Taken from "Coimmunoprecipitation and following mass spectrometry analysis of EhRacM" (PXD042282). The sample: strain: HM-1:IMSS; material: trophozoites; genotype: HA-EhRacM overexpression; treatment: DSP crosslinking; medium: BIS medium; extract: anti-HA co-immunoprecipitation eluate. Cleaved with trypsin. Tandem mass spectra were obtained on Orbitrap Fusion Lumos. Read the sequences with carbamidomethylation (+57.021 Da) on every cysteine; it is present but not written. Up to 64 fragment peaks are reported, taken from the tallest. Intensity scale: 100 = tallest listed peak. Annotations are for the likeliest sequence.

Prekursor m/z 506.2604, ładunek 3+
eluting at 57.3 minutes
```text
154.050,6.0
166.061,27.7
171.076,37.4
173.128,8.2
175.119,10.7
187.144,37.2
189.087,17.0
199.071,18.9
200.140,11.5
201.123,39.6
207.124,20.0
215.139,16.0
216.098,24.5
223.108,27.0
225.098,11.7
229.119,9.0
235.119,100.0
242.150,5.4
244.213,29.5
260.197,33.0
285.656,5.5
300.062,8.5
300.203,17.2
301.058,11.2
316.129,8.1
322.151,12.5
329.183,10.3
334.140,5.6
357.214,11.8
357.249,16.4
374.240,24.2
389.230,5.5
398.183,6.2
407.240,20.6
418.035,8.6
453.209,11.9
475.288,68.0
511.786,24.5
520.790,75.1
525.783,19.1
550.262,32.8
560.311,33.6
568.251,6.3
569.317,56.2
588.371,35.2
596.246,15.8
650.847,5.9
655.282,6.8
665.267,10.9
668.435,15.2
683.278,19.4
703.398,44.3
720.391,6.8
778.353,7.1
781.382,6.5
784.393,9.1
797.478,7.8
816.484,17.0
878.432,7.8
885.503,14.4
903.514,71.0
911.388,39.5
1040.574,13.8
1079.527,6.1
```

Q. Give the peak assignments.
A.
* 260.197 = y2 +LK
* 374.240 = y3 +N
* 475.288 = y4 +T
* 588.371 = y5 +L
* 703.398 = y6 +D
* 816.484 = y7 +L
* 903.514 = y8 +S
* 1040.574 = y9 +H
* 520.790 = y9++
* 569.317 = y10++ +P
* 650.847 = y11++ +Y
* 357.214 = y3-NH3
* 885.503 = y8-H2O
* 511.786 = y9-H2O++
* 560.311 = y10-H2O++
* 199.071 = b2-H2O
* 596.246 = b5-H2O
* 683.278 = b6-H2O
* 911.388 = b8-H2O
* 189.087 = a2
* 173.128 = internal SL-CO
* 187.144 = internal LT-CO
* 201.123 = internal SL
* 207.124 = internal PH-CO
* 215.139 = internal LT
* 216.098 = internal TN
* 225.098 = internal HS
* 229.119 = internal LD
* 235.119 = internal PH
* 322.151 = internal PHS
* 329.183 = internal LTN
* 398.183 = internal YPH
* 453.209 = internal HSLD
* 550.262 = internal PHSLD

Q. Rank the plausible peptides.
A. ESYPHSLDLTNLK 99%

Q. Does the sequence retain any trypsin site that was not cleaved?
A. The peptide contains none.